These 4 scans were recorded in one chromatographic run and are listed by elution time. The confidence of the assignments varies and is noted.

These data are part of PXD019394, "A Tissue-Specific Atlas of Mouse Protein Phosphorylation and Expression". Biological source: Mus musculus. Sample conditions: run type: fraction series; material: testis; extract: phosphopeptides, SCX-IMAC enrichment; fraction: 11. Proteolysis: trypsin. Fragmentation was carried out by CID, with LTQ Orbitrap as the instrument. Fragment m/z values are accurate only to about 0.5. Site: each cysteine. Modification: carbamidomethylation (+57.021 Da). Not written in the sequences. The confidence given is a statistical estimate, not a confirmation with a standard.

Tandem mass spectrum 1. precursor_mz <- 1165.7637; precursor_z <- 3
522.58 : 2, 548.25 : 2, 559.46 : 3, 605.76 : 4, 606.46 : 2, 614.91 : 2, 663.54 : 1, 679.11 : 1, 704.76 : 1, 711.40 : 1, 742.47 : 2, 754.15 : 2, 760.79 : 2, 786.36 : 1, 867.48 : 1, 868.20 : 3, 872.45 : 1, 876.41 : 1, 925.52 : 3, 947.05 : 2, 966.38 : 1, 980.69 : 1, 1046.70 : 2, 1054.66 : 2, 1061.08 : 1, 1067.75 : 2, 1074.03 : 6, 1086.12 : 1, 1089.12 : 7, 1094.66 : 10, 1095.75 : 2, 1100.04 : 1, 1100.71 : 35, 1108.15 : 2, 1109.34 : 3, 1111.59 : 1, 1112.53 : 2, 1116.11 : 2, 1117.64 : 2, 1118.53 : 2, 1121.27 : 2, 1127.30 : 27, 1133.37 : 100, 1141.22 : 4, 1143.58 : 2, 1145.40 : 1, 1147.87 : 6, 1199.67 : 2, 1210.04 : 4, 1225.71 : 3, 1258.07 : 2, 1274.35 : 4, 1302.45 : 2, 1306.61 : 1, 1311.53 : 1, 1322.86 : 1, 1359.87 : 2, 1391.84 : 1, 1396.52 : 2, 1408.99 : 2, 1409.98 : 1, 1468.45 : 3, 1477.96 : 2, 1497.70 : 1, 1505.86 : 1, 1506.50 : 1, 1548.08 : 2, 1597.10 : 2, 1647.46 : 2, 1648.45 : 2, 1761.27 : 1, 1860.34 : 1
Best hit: SNTTCDGDKES[Phospho]EIEDVET[Phospho]DS[Phospho]GNSPEDLRR, 45% or SNTTCDGDKES[Phospho]EIEDVET[Phospho]DSGNS[Phospho]PEDLRR, 30% or SNTTCDGDKES[Phospho]EIEDVETDS[Phospho]GNS[Phospho]PEDLRR, 20%
Positional isomers that this scan does not fully resolve.
Taxon: Mus musculus
Ions assigned for the first candidate:
605.76	y10++
868.20	y14++
925.52	y15++
1094.66	b19-H3PO4++
1108.15	b10
1112.53	y10-H3PO4
1133.37	p-H3PO4+++
1143.58	b19++
1210.04	y20-H3PO4++
1274.35	y21-H3PO4++
1359.87	y23-H3PO4++
1408.99	y23++

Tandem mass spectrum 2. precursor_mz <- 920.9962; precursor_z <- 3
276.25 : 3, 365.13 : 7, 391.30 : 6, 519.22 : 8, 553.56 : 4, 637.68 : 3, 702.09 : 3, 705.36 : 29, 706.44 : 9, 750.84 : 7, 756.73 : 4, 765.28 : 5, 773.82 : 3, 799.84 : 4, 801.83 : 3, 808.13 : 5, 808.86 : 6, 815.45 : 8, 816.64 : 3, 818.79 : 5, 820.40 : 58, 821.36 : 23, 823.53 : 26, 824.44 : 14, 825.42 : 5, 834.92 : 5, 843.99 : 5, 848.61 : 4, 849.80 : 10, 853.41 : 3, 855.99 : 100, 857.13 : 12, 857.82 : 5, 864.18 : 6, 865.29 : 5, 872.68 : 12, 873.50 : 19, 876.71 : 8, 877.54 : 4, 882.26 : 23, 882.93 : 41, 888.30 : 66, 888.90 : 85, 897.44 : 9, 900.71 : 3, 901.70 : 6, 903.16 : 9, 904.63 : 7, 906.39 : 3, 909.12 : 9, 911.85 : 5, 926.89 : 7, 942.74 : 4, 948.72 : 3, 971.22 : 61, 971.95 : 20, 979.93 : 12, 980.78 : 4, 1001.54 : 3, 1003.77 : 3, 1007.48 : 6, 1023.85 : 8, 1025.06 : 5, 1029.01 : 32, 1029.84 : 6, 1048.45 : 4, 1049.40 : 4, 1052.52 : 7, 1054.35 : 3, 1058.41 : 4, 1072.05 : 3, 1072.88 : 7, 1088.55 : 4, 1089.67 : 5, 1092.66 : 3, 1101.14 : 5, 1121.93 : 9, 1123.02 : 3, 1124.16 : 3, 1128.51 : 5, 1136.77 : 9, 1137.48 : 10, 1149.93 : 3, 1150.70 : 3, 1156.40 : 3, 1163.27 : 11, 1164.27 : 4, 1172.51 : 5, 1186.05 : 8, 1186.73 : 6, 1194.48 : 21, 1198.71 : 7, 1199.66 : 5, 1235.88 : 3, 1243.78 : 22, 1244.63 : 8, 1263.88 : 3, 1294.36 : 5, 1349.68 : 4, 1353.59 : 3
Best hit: none found

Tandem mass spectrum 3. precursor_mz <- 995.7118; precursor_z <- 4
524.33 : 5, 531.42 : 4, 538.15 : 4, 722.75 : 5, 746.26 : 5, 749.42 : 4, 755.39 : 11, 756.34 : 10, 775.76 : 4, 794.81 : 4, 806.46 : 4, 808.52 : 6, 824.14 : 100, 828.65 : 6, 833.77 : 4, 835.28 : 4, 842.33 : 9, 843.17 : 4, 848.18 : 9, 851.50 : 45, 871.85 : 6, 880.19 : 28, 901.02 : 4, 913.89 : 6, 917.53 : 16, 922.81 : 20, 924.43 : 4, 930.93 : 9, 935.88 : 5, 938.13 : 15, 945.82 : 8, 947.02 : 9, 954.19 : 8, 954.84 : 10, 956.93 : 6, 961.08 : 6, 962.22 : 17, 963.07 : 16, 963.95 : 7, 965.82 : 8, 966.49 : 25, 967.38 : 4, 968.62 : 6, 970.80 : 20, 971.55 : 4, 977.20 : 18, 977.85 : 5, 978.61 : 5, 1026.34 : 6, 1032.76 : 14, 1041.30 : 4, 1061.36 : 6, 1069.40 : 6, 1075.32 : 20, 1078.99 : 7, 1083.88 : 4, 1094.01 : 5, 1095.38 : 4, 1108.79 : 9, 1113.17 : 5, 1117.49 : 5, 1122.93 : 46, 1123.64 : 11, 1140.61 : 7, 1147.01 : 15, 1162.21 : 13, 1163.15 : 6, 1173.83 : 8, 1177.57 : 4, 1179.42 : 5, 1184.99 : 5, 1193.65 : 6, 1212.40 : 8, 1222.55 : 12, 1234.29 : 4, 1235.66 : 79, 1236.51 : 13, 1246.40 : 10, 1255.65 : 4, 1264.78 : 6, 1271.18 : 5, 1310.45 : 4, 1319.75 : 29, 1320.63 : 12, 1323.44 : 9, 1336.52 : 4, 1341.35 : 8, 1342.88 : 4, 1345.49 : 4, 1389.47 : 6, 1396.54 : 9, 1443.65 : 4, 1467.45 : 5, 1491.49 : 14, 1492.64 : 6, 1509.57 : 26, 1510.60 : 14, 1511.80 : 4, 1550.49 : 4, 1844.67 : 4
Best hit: ELADIDVEAQKEPAPQPTSTDVAESMISGPSPHCEDK at M+1, 90%
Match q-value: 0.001 | Taxon: Mus musculus
Ions assigned:
524.33	b5-H2O
755.39	b14++
824.14	y23+++
880.19	y25+++
965.82	y27+++
1026.34	y9
1075.32	y30+++
1095.38	y10-H2O
1122.93	y21++
1235.66	y23++
1246.40	y35+++
1271.18	y24++
1319.75	y25++
1509.57	b14
1510.60	b14 M+1

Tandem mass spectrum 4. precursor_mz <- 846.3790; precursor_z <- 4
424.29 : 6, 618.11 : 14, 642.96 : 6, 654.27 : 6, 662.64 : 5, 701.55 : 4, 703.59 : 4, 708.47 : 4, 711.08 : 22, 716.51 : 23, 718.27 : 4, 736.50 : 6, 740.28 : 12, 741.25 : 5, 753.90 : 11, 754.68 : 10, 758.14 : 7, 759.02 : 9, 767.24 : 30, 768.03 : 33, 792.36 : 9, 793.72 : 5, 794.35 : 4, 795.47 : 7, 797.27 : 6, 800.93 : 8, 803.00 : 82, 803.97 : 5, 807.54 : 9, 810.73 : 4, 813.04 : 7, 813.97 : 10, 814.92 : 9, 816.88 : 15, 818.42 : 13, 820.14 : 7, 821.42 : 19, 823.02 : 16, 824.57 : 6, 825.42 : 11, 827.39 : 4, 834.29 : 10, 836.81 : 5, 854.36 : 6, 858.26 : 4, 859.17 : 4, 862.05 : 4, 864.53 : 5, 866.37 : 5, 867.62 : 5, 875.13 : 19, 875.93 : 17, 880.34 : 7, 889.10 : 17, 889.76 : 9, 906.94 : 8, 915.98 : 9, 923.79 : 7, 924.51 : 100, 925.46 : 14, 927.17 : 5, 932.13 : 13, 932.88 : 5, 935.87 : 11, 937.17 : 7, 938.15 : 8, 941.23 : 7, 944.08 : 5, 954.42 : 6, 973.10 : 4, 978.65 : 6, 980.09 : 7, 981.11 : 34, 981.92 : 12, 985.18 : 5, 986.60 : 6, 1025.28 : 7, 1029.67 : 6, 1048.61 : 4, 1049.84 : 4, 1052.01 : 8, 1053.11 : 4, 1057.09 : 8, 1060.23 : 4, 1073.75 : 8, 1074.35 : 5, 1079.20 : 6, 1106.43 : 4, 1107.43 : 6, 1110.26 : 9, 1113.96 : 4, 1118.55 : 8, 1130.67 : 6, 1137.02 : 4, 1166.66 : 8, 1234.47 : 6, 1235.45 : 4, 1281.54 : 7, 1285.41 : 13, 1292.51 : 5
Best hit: KVPVPEGLDLDAWINEPPSDS[Phospho]ES[Phospho]EDEKPK at M+2, 55% or KVPVPEGLDLDAWINEPPS[Phospho]DSES[Phospho]EDEKPK at M+2, 25% or KVPVPEGLDLDAWINEPPS[Phospho]DS[Phospho]ESEDEKPK at M+2, 15%
Positional isomers that this scan does not fully resolve.
Taxon: Mus musculus
Ions assigned for the first candidate:
424.29	b4
618.11	b12++
711.08	b13++
716.51	y17+++
740.28	y18+++
767.24	b14++
803.00	y13++
818.42	y14-H3PO4++
821.42	p-H3PO4++++
889.10	b16++
924.51	y15++
932.13	y16-H3PO4++
981.11	y16++
1048.61	b10
1073.75	y17++